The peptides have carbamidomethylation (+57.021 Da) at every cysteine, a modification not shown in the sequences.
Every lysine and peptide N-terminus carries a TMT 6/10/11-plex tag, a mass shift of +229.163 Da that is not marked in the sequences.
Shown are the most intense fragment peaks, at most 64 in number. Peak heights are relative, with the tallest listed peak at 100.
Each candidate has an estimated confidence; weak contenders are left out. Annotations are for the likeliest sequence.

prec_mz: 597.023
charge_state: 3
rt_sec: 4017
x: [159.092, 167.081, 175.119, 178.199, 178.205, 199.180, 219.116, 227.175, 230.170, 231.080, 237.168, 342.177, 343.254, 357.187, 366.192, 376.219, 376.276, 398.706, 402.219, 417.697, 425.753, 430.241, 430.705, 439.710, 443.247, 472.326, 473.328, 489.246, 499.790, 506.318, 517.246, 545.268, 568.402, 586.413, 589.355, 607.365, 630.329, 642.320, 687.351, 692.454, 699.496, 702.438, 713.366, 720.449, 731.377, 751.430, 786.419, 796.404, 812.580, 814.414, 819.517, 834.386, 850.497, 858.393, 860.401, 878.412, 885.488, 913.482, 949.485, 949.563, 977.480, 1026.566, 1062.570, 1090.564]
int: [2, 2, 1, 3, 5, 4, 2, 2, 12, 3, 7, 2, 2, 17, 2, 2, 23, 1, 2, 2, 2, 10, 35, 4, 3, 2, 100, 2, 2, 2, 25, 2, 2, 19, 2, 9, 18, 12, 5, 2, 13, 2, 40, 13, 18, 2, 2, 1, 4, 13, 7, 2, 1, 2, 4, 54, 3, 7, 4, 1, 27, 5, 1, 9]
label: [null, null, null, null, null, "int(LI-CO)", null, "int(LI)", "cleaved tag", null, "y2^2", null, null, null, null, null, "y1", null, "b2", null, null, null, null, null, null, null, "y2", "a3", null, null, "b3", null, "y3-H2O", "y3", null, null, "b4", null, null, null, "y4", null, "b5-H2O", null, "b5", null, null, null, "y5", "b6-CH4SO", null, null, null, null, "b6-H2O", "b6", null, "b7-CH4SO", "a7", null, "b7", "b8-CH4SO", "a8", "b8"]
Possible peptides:
- GDDITM(+15.99)VLILPK, probability 0.99
Modified residues: oxidation on M6
Chemical formula: C75[13C]8H143N15[15N]2O23S
Calculated mass: 1788.0473 Da
Cleavages seen: 10 of 11
Precursor neutral mass: 1788.047 Da
Stretches of unproven order: G1-D2
Likely co-fragmented peptide: LYTLVLTDPDAPSR, charge 3, m/z 597.34; its peaks: y1 175.119; y4 430.241; b2 506.318; y5 545.268; b3 607.365; y6 642.320; b4 720.449; b5 819.517; y8 858.393

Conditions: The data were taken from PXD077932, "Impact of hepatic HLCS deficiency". The sample was prepared from Mus musculus. Conditions of this sample: run type: fraction series; material: liver; genotype: Hlcs floxed; time: 24 h fasted; tmt mix: eGFP-injected control and iCre-injected Hlcs liver knockout; fraction: 10. The protease used was trypsin. Data were collected with HCD fragmentation on Orbitrap Fusion Lumos.